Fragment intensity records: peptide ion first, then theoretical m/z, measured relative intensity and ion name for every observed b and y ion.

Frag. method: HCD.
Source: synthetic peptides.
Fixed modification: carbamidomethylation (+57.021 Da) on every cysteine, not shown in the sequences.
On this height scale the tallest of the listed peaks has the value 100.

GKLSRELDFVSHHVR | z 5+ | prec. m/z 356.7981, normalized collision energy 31
175.12 58 (y1) / 186.12 16 (b2) / 206.13 8 (y3^2) / 274.19 23 (y2)
274.66 49 (y4^2) / 299.21 4 (b3) / 318.17 74 (y5^2) / 336.20 11 (b6^2)
367.71 19 (y6^2) / 392.74 5 (b7^2) / 411.25 100 (y3) / 441.24 7 (y7^2)
450.25 24 (b8^2) / 548.31 9 (y4) / 635.34 17 (y5) / 671.38 4 (b6)
899.49 14 (b8)

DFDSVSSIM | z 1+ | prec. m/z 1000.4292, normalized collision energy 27
150.06 2 (y1) / 263.10 66 (b2) / 263.14 14 (y2) / 350.17 2 (y3)
378.13 65 (b3) / 437.21 5 (y4) / 465.16 100 (b4) / 564.23 73 (b5)
651.26 33 (b6) / 738.29 15 (b7) / 851.38 5 (b8)

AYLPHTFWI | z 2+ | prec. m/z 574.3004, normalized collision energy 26
132.10 41 (y1) / 235.11 100 (b2) / 318.18 21 (y2) / 348.19 14 (b3)
457.25 6 (y7^2) / 683.35 8 (b6) / 703.36 14 (y5) / 800.41 96 (y6)
830.42 37 (b7) / 913.49 72 (y7) / 1016.50 54 (b8)

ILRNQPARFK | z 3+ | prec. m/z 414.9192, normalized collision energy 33
147.11 26 (y1) / 227.18 4 (b2) / 249.16 3 (b4^2) / 294.18 7 (y2)
309.69 16 (y5^2) / 313.19 4 (b5^2) / 383.28 9 (b3) / 450.28 6 (y3)
475.29 5 (b8^2) / 497.32 24 (b4) / 508.79 24 (y8^2) / 521.32 27 (y4)
548.82 17 (b9^2) / 565.33 94 (y9^2) / 618.37 100 (y5) / 625.38 16 (b5)
746.43 2 (y6) / 860.47 5 (y7)

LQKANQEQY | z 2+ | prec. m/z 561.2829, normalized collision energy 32
182.08 89 (y1) / 242.15 100 (b2) / 278.17 3 (b5^2) / 310.14 34 (y2)
342.20 7 (b6^2) / 370.24 10 (b3) / 406.72 37 (b7^2) / 439.18 4 (y3)
441.28 30 (b4) / 470.75 7 (b8^2) / 555.32 29 (b5) / 683.38 35 (b6)
752.32 3 (y6) / 812.43 55 (b7) / 880.42 98 (y7) / 940.48 16 (b8)
1008.47 15 (y8)

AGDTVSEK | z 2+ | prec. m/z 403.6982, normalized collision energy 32
129.07 56 (b2) / 147.11 42 (y1) / 244.09 17 (b3) / 276.16 20 (y2)
345.14 2 (b4) / 363.19 100 (y3) / 462.26 36 (y4) / 563.30 52 (y5)
678.33 52 (y6) / 735.35 85 (y7)

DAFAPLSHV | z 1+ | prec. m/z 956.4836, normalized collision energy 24
255.15 17 (y2) / 334.14 3 (b3) / 342.18 16 (y3) / 405.18 6 (b4)
455.26 1 (y4) / 502.23 3 (b5) / 552.31 100 (y5) / 615.31 4 (b6)
623.35 17 (y6) / 702.35 14 (b7) / 770.42 8 (y7) / 839.40 31 (b8)
841.46 14 (y8)

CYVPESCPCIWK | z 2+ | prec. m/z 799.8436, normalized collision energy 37
147.11 5 (y1) / 324.10 100 (b2) / 333.19 24 (y2) / 423.17 40 (b3)
446.28 4 (y3) / 703.36 55 (y5) / 863.39 5 (y6) / 950.42 21 (y7)
1079.46 8 (y8) / 1176.52 57 (y9)

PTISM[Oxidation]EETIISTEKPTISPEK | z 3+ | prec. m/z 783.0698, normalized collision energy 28
147.11 22 (y1) / 199.11 61 (b2) / 312.19 17 (b3) / 373.21 40 (y3)
399.22 11 (b4) / 450.26 8 (y8^2) / 460.24 30 (y4) / 608.82 16 (y11^2)
665.37 13 (y12^2) / 674.37 5 (y6) / 675.30 6 (b6) / 771.42 100 (y7)
772.43 30 (y14^2) / 804.34 10 (b7) / 836.95 9 (y15^2) / 899.52 20 (y8)
901.48 16 (y16^2) / 905.39 17 (b8) / 974.99 12 (y17^2) / 1018.51 100 (y18^2)
1028.56 18 (y9) / 1075.05 50 (y19^2) / 1125.57 23 (y20^2) / 1129.61 25 (y10)
1131.56 14 (b10) / 1216.64 74 (y11) / 1218.59 5 (b11) / 1329.73 37 (y12)
1442.81 6 (y13) / 1543.86 8 (y14)

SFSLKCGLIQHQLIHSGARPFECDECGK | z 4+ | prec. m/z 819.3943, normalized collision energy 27
147.11 51 (y1) / 204.13 24 (y2) / 235.11 48 (b2) / 322.14 38 (b3)
364.16 40 (y3) / 493.21 34 (y4) / 636.33 21 (b11^2) / 700.36 53 (b12^2)
714.33 60 (y18^3) / 723.35 25 (b6) / 756.90 46 (b13^2) / 825.34 82 (y14^2)
851.41 47 (y22^3) / 881.89 76 (y15^2) / 893.45 31 (b8) / 904.75 80 (y23^3)
938.43 77 (y16^2) / 947.45 100 (y24^3) / 971.14 32 (b25^3) / 1002.46 67 (y17^2)
1014.16 67 (y26^3) / 1043.49 32 (b27^3) / 1070.99 55 (y18^2)

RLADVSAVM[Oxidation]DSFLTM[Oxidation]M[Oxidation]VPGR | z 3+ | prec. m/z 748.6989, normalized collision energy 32
175.12 33 (y1) / 232.14 7 (y2) / 329.19 100 (y3) / 406.73 7 (b8^2)
456.26 15 (b4) / 480.25 9 (b9^2) / 555.32 12 (b5) / 575.30 10 (y5)
581.28 7 (b11^2) / 642.36 15 (b6) / 713.39 45 (b7) / 722.33 7 (y6)
812.46 52 (b8) / 823.38 22 (y7) / 959.50 8 (b9) / 1074.52 10 (b10)
1161.56 13 (b11) / 1308.63 8 (b12) / 1421.71 8 (b13)

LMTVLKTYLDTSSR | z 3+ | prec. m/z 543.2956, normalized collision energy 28
175.12 1 (y1) / 225.62 1 (y4^2) / 245.13 14 (b2) / 262.15 1 (y2)
283.13 1 (y5^2) / 339.67 1 (y6^2) / 346.18 3 (b3) / 349.18 4 (y3)
421.21 1 (y7^2) / 445.25 1 (b4) / 450.23 12 (y4) / 535.78 10 (y9^2)
565.26 19 (y5) / 592.32 20 (y10^2) / 641.85 12 (y11^2) / 678.34 9 (y6)
683.87 5 (b12^2) / 692.38 100 (y12^2) / 757.90 18 (y13^2) / 787.47 1 (b7)
841.41 8 (y7) / 942.45 16 (y8) / 950.54 2 (b8) / 1063.62 1 (b9)
1070.55 4 (y9) / 1183.63 3 (y10) / 1282.70 1 (y11)

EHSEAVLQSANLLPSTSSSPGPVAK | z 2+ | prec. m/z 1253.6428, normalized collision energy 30
267.11 8 (b2) / 354.14 10 (b3) / 554.22 22 (b5) / 568.35 55 (y6)
653.29 35 (b6) / 766.37 26 (b7) / 829.44 9 (y9) / 894.43 23 (b8)
1114.57 100 (y12) / 1227.66 27 (y13) / 1279.63 21 (b12) / 1392.71 11 (b13)
1612.85 11 (y17)

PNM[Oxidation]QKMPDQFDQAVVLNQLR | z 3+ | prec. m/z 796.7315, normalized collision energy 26
175.12 9 (y1) / 212.10 9 (b2) / 288.20 3 (y2) / 359.14 8 (b3)
416.26 9 (y3) / 479.71 8 (b8^2) / 487.20 9 (b4) / 530.30 31 (y4)
543.74 2 (b9^2) / 615.29 18 (b5) / 617.27 12 (b10^2) / 643.39 54 (y5)
674.79 38 (b11^2) / 738.82 21 (b12^2) / 742.46 100 (y6) / 746.33 31 (b6)
774.33 44 (b13^2) / 821.93 17 (y14^2) / 823.87 34 (b14^2) / 841.53 82 (y7)
873.40 16 (b15^2) / 887.45 11 (y15^2) / 912.56 56 (y8) / 929.94 4 (b16^2)
958.41 3 (b8) / 1040.62 23 (y9) / 1086.47 7 (b9) / 1089.05 4 (y18^2)
1146.07 3 (y19^2) / 1155.65 23 (y10) / 1302.72 7 (y11) / 1348.57 4 (b11)